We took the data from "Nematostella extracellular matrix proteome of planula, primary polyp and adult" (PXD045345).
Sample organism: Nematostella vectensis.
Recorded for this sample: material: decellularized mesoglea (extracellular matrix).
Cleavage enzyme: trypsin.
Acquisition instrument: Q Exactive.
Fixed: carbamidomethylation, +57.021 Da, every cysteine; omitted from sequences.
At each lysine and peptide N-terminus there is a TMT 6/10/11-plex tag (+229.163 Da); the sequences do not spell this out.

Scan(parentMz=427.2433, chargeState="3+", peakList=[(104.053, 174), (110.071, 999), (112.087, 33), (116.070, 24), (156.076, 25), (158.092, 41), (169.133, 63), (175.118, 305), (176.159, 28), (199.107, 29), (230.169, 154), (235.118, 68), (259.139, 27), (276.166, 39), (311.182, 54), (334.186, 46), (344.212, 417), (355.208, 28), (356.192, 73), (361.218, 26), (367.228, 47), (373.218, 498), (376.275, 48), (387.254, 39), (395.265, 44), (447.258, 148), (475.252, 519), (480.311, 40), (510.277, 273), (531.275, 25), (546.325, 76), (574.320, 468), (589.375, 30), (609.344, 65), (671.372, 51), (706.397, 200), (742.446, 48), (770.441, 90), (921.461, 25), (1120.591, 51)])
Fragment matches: 104.053 imm M | 110.071 imm H | 112.087 imm R-NH3 | 158.092 y1-NH3 | 175.118 y1 | 199.107 internal PT | 230.169 tag ion | 235.118 internal HP | 259.139 y2-NH3 | 276.166 y2 | 334.186 internal PVH | 344.212 b1 | 355.208 y3-H2O | 356.192 y3-NH3 | 373.218 y3 | 447.258 a2 | 475.252 b2 | 510.277 y4 | 546.325 a3 | 574.320 b3 | 609.344 y5 | 671.372 b4 | 706.397 y6 | 742.446 a5 | 770.441 b5
Peptide: NMVPVHPTR
Estimated probability: 99%
Not ruled out: none close
Explained intensity: 90% | Backbone bonds with an ion: 8 of 8 | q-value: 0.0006 | Protein match: Uncharacterized protein (NEMVEDRAFT_v1g78986, A7RES2) | Location: 36-44 | Measured neutral mass: 1278.708 Da | Stretches of unproven order: none